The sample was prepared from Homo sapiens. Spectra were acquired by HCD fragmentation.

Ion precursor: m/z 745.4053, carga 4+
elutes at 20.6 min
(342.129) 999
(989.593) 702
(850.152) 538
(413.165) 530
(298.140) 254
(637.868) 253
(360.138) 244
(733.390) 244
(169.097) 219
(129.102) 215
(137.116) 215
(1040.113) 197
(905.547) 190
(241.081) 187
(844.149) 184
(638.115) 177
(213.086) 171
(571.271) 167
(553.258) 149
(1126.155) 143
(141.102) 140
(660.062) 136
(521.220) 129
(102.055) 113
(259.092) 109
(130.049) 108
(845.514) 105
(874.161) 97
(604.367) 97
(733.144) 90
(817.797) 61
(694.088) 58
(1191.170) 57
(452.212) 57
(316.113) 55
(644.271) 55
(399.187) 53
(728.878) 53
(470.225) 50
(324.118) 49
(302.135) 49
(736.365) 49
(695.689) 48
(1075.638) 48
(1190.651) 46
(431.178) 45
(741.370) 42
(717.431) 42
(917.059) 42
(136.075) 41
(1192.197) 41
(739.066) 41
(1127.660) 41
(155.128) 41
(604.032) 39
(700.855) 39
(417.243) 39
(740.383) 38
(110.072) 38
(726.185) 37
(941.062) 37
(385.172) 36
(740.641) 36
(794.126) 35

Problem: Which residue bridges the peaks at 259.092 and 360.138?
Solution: Here the gap is 101.046, a match for threonine (T) with its residue mass of 101.048.

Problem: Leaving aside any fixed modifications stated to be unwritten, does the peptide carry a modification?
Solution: Yes. Mods: acetylation on the N-terminus.

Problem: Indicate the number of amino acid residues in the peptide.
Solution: 30 residues.

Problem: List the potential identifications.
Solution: (+42.01)-SETAPAETATPAPVEKSPAKKKATKKAAGA
Confidence: 0.99

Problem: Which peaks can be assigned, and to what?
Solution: 102.055 (a1+), 130.049 (b1+), 141.102 (int AP-CO), 169.097 (int AP), 241.081 (b2-H2O+), 259.092 (b2+), 298.140 (int PAE), 302.135 (int ETA), 342.129 (b3-H2O+), 360.138 (b3+), 399.187 (int ETAP), 413.165 (b4-H2O+), 417.243 (y5+), 431.178 (b4+), 470.225 (int PAETA), 571.271 (int PAETAT), 604.032 (y18+++), 660.062 (y20+++), 717.431 (y8+), 794.126 (y24+++), 817.797 (y25+++), 845.514 (y9+), 850.152 (y26+++), 905.547 (y18++), 941.062 (y19++), 989.593 (y20++), 1040.113 (y21++), 1075.638 (y22++), 1126.155 (y23++)

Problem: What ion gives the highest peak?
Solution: The peak at m/z 342.129 is b3-H2O+: the first 3 residues (SET), charge 1+ after loss of water.

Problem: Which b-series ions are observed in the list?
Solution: b1, b2, b3 and b4.